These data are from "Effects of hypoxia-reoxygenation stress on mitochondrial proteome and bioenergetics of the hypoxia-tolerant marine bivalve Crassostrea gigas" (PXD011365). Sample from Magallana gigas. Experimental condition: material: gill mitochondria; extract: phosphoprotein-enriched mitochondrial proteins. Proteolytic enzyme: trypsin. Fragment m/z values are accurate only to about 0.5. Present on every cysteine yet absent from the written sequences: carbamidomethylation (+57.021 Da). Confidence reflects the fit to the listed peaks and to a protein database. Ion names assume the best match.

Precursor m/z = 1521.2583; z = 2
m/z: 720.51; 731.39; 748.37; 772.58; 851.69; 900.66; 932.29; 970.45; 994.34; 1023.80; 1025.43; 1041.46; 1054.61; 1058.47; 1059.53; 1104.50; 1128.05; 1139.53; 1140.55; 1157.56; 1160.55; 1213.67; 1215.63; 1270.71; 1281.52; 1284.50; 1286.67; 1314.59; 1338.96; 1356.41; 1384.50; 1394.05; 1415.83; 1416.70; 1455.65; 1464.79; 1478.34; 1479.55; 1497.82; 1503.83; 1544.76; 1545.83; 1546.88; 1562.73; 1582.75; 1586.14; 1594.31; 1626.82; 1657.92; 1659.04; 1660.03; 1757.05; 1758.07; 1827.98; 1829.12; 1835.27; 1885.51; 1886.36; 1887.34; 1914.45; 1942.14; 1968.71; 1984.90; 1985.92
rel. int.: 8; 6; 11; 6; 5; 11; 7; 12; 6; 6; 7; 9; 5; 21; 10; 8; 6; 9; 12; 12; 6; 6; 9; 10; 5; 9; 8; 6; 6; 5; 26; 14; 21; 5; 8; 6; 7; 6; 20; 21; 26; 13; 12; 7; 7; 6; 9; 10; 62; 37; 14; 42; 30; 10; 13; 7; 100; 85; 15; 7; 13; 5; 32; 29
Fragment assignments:
b6-NH3	720.51
b7	900.66
b8-NH3	970.45
b9-NH3	1041.46
b9	1058.47
b9 iso1	1059.53
b10-H2O	1139.53
b10-NH3	1140.55
b10	1157.56
y12	1286.67
b13	1384.50
y13	1415.83
y13 iso1	1416.70
b14	1497.82
y14	1544.76
y14 iso1	1545.83
b15	1626.82
y15	1657.92
y15 iso1	1659.04
y16	1757.05
y16 iso1	1758.07
y17	1827.98
y17 iso1	1829.12
y18	1885.51
y18 iso1	1886.36
Sequence: AYNMQEYSAVGAVIEEDLSEAELIIGVK
Match confidence: 90%
Modified residues: none
Molecular formula: C134H213N31O47S
Error: +2.3 ppm
Bonds covered: 9 of 27
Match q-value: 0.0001